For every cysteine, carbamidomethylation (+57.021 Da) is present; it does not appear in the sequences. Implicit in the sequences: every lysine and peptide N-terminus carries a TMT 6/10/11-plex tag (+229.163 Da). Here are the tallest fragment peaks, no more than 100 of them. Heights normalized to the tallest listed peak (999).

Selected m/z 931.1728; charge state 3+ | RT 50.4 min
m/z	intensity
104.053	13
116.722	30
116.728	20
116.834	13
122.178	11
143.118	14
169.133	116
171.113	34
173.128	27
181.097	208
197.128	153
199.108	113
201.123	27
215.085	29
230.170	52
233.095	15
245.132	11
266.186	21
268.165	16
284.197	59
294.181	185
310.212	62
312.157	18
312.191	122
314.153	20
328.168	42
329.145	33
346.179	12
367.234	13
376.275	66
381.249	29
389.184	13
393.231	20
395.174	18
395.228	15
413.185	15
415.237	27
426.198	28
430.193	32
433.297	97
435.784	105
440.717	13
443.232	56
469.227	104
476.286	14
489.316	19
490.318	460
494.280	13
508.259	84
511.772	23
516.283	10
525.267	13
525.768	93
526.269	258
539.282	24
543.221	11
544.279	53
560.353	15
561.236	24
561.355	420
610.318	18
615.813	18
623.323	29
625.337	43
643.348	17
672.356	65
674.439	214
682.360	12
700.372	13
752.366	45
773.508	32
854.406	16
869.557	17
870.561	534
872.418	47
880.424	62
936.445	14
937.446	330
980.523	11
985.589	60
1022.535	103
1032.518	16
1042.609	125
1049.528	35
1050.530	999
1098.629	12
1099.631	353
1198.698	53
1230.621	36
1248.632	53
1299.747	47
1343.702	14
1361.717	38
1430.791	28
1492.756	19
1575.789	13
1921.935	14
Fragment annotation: 1050.530 (b7) | 870.561 (y7) | 490.318 (y3) | 561.355 (y4) | 1099.631 (y10) | 937.446 (b6) | 674.439 (y5) | 181.097 (int PT-H2O) | 294.181 (int IPT-H2O) | 197.128 (int PV) | 1042.609 (y9) | 312.191 (int IPT) | 169.133 (int PV-CO) | 199.108 (int PT) | 435.784 (y7++) | 1022.535 (a7) | 433.297 (y2) | 376.275 (y1) | 310.212 (int PVI) | 880.424 (b5) | 985.589 (y8) | 284.197 (int VIA) | 443.232 (int PTIM) | 1248.632 (b9) | 544.279 (int PTIMT) | 1198.698 (y11) | 230.170 (cleaved tag) | 1299.747 (y12) | 752.366 (b4) | 328.168 (int TIM-H2O) | 1361.717 (b10) | 1230.621 (b9-H2O) | 171.113 (int GI) | 329.145 (int VGGD) | 773.508 (y6) | 381.249 (int PVIA) | 623.323 (b3) | 215.085 (int MT-H2O) | 1430.791 (y13) | 173.128 (int TV-CO) | 201.123 (int TV) | 393.231 (b1) | 1492.756 (b11) | 312.157 (int DPV) | 643.348 (int PTIMTV) | 268.165 (int GIP) | 1032.518 (b7-H2O) | 233.095 (int MT) | 1921.935 (b16) | 143.118 (int GI-CO) | 1343.702 (b10-H2O) | 104.053 (immonium M) | 494.280 (b2) | 1575.789 (b12-H2O) | 389.184 (int MTVG) | 346.179 (int TIM) | 245.132 (int IM)
Best match: YTEEQGIPTIMTVGGDPVIAGGK
Match confidence: 0.99
Modified residues: only the fixed ones | Mass error: +3.1 ppm | Neutral mass: 2790.497 Da | Order taken from the database: P8-T9

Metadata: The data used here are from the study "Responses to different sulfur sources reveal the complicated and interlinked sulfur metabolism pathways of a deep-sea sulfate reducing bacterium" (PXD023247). The sample comes from Oceanidesulfovibrio marinus. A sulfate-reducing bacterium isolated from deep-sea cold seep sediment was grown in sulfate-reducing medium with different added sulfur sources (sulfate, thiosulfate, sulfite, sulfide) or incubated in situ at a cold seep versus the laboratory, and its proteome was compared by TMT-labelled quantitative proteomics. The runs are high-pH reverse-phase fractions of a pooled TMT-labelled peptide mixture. Sample conditions: run type: fraction series; strain: CS1; material: cells. The protein sample was treated with trypsin for digestion. Precursors were fragmented using HCD; instrument: Q Exactive Plus.